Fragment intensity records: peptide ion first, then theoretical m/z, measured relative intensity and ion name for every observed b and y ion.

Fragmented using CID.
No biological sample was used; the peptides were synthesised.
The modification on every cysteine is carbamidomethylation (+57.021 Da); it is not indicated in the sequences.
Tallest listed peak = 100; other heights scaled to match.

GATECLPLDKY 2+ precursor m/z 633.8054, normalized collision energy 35
[
1138.545(9) (y9)
1085.530(50) (b10)
1037.497(21) (y8)
957.435(100) (b9)
908.455(67) (y7)
842.408(59) (b8)
748.424(52) (y6)
729.324(9) (b7)
635.340(2) (y5)
632.271(1) (b6)
605.295(12) (y10 2+)
569.776(80) (y9 2+)
543.268(59) (b10 2+)
538.287(15) (y4)
519.252(28) (y8 2+)
519.187(28) (b5)
425.203(70) (y3)
359.156(9) (b4)
318.174(1) (y5 2+)
310.176(76) (y2)
230.114(6) (b3)
182.081(8) (y1)
]

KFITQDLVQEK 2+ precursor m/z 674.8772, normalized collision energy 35
[
1220.652(80) (y10)
1202.642(21) (b10)
1073.599(100) (b9)
1073.584(100) (y9)
960.500(98) (y8)
945.540(38) (b8)
859.452(23) (y7)
846.472(15) (b7)
733.388(39) (b6)
731.393(30) (y6)
618.361(8) (b5)
616.366(51) (y5)
610.830(2) (y10 2+)
601.824(6) (b10 2+)
537.303(1) (b9 2+)
537.295(1) (y9 2+)
503.282(16) (y4)
490.302(8) (b4)
473.274(4) (b8 2+)
430.230(1) (y7 2+)
423.740(1) (b7 2+)
404.214(13) (y3)
389.255(14) (b3)
367.198(1) (b6 2+)
366.200(1) (y6 2+)
309.684(1) (b5 2+)
308.687(1) (y5 2+)
276.171(16) (b2)
276.155(16) (y2)
]

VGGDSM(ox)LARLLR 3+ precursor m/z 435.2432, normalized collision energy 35
[
975.577(1) (y8)
903.435(1) (b9)
888.545(1) (y7)
747.334(1) (b8)
741.509(1) (y6)
676.297(1) (b7)
628.425(1) (y5)
602.827(100) (y11 2+)
574.316(54) (y10 2+)
565.305(1) (b11 2+)
563.213(1) (b6)
557.388(1) (y4)
545.805(2) (y9 2+)
488.292(8) (y8 2+)
452.221(1) (b9 2+)
444.776(1) (y7 2+)
416.178(3) (b5)
401.287(1) (y3)
371.258(1) (y6 2+)
329.146(2) (b4)
314.716(1) (y5 2+)
288.203(1) (y2)
279.198(1) (y4 2+)
214.119(1) (b3)
201.147(1) (y3 2+)
175.119(1) (y1)
157.097(4) (b2)
]

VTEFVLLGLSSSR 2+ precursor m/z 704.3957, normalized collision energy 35
[
1308.716(1) (y12)
1207.668(3) (y11)
1146.641(7) (b11)
1078.625(9) (y10)
1059.609(84) (b10)
972.576(44) (b9)
931.557(13) (y9)
859.492(24) (b8)
832.489(30) (y8)
802.471(57) (b7)
719.405(26) (y7)
689.387(43) (b6)
606.321(100) (y6)
604.338(9) (y11 2+)
576.303(26) (b5)
549.299(27) (y5)
477.234(7) (b4)
466.282(6) (y9 2+)
436.215(47) (y4)
360.206(1) (y7 2+)
349.183(61) (y3)
330.166(2) (b3)
262.151(4) (y2)
201.123(1) (b2)
]

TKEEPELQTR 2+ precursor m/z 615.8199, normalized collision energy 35
[
1056.521(2) (b9)
1001.490(80) (y8)
955.473(2) (b8)
872.447(41) (y7)
827.415(3) (b7)
743.405(100) (y6)
714.330(4) (b6)
646.352(3) (y5)
585.288(2) (b5)
565.296(7) (y9 2+)
528.764(1) (b9 2+)
517.309(9) (y4)
501.249(1) (y8 2+)
488.235(22) (b4)
478.240(1) (b8 2+)
436.727(1) (y7 2+)
404.225(4) (y3)
372.206(1) (y6 2+)
359.193(14) (b3)
276.167(2) (y2)
230.150(16) (b2)
175.119(1) (y1)
]